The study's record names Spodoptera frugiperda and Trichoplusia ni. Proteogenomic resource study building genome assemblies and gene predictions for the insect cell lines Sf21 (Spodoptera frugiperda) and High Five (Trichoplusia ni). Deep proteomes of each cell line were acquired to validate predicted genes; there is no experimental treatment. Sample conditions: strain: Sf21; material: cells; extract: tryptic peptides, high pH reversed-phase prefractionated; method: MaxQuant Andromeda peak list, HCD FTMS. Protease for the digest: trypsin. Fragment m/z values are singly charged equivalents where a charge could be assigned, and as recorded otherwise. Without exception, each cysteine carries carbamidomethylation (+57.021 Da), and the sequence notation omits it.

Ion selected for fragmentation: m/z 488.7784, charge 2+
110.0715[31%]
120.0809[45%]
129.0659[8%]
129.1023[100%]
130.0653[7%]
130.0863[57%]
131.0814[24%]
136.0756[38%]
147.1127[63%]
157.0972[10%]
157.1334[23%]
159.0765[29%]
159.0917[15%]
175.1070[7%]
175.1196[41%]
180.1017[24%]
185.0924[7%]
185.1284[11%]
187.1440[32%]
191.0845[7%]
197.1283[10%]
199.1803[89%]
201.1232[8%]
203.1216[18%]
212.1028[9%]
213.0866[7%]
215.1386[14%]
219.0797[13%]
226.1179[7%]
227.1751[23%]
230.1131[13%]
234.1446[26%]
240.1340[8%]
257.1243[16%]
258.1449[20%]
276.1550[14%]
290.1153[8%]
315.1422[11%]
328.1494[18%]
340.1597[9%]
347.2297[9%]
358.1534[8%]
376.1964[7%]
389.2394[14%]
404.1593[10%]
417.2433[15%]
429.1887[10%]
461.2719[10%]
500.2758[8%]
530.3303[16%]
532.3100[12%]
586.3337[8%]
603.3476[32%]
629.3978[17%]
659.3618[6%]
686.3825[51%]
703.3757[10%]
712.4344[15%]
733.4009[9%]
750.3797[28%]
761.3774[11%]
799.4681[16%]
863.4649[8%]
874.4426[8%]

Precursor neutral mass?
M = (m/z − 1.00728) × 2 = 975.542 Da.

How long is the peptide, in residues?
Residue count: 9.

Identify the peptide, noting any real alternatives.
{"LLM(ox)AANISK": "very strong, 99%"}

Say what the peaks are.
- y1, 147.1127
- y2, 234.1446
- y3, 347.2297
- y4, 461.2719
- y5, 532.3100
- y6, 603.3476
- y7, 750.3797
- y8, 863.4649
- b2, 227.1751
- y1-18, 129.1023
- y1-17, 130.0863
- y5-17^2+, 258.1449
- y7-64, 686.3825
- y8-64, 799.4681
- a2, 199.1803
- AAN internal, 257.1243
- M(ox)AA internal, 290.1153
- M(ox)AAN internal, 404.1593

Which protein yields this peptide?
non-specific serine/threonine protein kinase (LOC118262202, A0A9R0CU19, Spodoptera frugiperda), residues 104 to 112 (shared; other genes: 2).

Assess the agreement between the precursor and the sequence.
Referenced to the computed m/z of 488.7784, the error is -0.1 ppm.